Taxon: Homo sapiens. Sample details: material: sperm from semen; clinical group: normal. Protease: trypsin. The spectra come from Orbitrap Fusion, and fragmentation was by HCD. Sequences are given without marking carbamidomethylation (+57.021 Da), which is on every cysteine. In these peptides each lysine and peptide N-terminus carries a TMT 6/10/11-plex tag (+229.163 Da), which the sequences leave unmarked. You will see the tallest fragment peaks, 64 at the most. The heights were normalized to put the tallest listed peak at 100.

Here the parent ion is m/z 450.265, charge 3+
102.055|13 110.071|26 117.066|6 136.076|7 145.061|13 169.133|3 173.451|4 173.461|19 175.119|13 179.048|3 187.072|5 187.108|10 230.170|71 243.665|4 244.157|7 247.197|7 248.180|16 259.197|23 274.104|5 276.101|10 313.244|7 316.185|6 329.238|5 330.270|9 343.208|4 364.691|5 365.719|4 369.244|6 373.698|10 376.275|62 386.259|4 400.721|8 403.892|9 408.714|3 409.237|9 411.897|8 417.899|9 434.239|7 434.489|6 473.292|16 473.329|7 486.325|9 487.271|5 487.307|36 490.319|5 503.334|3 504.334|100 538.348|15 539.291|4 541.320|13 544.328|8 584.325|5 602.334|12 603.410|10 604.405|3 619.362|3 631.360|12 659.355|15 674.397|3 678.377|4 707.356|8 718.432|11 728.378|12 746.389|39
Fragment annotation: 376.28: y1, 504.33: y3, 602.33: b4, 659.36: b5, 746.39: b6, 486.33: y3-H2O, 487.31: y3-NH3, 244.16: y3-NH3++, 365.72: y6-NH3++, 584.33: b4-H2O, 728.38: b6-H2O, 631.36: a5, 230.17: tag ion
Matches: {"DSGIGSVAGK": 0.95}
Share of listed intensity explained: 48%
Cleavages seen: 5 of 9
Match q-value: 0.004
Protein: Outer kinetochore KNL1 complex subunit KNL1 (KNL1, Q8NG31)
Protein positions: 1719-1728
Species: Homo sapiens
Measured neutral mass: 1347.773 Da
Residues whose order the peaks leave open: D1-I4, A8-G9